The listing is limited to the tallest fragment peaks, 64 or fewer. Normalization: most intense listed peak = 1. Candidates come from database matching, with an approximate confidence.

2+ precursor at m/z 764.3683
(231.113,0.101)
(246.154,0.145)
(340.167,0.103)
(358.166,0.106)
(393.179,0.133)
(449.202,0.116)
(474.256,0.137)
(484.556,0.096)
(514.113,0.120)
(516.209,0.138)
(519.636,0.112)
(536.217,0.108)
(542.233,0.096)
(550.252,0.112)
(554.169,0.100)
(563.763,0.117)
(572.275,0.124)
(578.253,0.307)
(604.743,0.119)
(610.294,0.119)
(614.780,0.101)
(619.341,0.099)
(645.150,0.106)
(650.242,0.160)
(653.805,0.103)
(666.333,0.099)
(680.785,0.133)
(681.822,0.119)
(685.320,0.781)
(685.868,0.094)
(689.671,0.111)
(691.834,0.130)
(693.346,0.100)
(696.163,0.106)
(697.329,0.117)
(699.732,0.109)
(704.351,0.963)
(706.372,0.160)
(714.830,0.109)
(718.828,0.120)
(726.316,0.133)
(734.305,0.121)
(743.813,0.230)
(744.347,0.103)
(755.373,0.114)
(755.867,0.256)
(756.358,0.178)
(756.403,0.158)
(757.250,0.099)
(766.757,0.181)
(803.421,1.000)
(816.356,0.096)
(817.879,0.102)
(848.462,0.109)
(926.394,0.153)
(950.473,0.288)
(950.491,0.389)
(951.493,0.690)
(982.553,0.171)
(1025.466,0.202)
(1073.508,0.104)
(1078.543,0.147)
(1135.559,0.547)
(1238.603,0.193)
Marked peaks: y2 +AR 246.15, y6 704.35, y7 +V 803.42, y8 +F 950.49, y9 +Q 1078.54, y10 +G 1135.56, b4 393.18, b6 +GQ 578.25, y11-NH3^2+ 610.29, precursor-H2O^2+ 755.37, precursor-NH3^2+ 755.87
Best match: SGFTGQFVTEEVAR
P(correct): 90%
Mods: none | Molecular formula: C67H102N18O23 | Calculated mass: 1526.7365 Da | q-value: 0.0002 | Measured neutral mass: 1526.722 Da | Residues whose order the peaks leave open: S1-T4, T9-V12, A13-R14

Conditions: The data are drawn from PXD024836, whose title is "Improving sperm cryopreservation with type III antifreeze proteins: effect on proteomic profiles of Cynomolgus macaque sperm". Experimental condition: organism: Macaca fascicularis; material: sperm. For digestion, trypsin was used. Measurements were performed with timsTOF Pro as the instrument.